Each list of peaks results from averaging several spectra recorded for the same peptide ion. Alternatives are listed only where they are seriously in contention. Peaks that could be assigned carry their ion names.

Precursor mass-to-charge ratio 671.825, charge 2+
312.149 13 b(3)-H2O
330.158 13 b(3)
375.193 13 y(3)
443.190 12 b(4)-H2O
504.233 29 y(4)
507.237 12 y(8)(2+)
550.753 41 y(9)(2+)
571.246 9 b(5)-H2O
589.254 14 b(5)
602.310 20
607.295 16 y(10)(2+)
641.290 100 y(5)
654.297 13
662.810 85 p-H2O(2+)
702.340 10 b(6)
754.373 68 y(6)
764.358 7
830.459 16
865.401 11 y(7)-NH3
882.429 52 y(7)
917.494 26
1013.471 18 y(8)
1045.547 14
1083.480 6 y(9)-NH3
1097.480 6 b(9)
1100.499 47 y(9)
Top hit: ELSMQIHEEAR
P(correct): 99%
PTMs: none
Chemical formula: C55H91N17O20S
Residues the ladder does not order: A10-R11

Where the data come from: Sample origin: Zea mays. The peptide ions were fragmented by CID.